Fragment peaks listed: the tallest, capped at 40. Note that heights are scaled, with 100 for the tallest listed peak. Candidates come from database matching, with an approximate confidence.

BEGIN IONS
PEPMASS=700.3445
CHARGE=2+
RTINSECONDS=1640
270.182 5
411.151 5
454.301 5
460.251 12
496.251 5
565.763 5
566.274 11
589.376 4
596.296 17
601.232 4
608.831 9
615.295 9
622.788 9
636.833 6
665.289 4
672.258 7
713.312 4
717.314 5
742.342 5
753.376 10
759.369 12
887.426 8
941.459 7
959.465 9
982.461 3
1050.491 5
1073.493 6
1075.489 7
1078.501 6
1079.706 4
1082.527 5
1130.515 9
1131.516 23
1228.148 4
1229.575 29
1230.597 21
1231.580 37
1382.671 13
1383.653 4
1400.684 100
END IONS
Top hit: AVVGDAQYHHFR (confidence 0.99)
Modifications: none
Calculated mass: 1398.6793 Da
Bonds covered: 8 of 11
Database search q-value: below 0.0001
From protein: Galectin-7 (LGALS7, P47929)
Residues whose order the peaks leave open: A1-V2, D5-A6, F11-R12
Peak assignments:
  270.18 b3
  565.76 y9++
  596.30 y4
  615.30 y10++
  742.34 y5-NH3
  759.37 y5
  887.43 y6
  941.46 b9
  1073.49 y8
  1078.50 b10
  1130.52 y9
  1229.58 y10

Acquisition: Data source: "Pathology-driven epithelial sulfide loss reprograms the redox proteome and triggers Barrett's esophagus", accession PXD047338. Sample: Homo sapiens. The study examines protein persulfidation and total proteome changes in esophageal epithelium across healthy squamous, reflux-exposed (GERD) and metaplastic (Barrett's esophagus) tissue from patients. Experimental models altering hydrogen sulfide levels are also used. Conditions of this sample: material: esophageal biopsy. Digestion: trypsin. The instrument was timsTOF Pro 2.